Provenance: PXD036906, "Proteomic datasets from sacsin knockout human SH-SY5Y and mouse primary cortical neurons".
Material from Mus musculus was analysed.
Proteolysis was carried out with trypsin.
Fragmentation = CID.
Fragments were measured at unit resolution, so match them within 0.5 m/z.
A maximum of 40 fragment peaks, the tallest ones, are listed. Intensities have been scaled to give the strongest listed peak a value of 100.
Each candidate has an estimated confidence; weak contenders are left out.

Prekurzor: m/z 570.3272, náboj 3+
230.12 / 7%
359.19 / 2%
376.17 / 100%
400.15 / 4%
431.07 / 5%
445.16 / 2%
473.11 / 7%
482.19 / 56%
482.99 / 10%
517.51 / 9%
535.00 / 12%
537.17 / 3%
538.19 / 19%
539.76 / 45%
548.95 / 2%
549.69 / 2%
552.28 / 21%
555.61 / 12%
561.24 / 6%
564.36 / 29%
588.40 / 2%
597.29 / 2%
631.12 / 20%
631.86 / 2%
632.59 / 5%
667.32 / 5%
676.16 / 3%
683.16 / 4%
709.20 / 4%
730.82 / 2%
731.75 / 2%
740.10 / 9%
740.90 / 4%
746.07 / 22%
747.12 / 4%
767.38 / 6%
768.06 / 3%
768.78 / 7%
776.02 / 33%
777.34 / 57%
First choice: [TMT6plex]-NTADDK[TMT6plex]TEK[TMT6plex]
P(correct): 0.99
Chemical formula: C64[13C]12H128N15[15N]3O25
Calculated mass: 1707.9612 Da
Backbone bonds with an ion: 7 of 8
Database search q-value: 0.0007
From protein: ubiquitinyl hydrolase 1 (Usp31, E9Q6Y8)
Protein positions: 1259-1267
Fragment matches:
  376.17 y1
  482.19 y4²⁺
  539.76 y5²⁺
  597.29 y6²⁺
  683.16 y8²⁺
  445.16 b2
  631.12 b4
  746.07 b5
  552.28 b6²⁺
  667.32 b8²⁺
  359.19 y1-NH3
  564.36 prec-H2O³⁺
  747.12 b5+i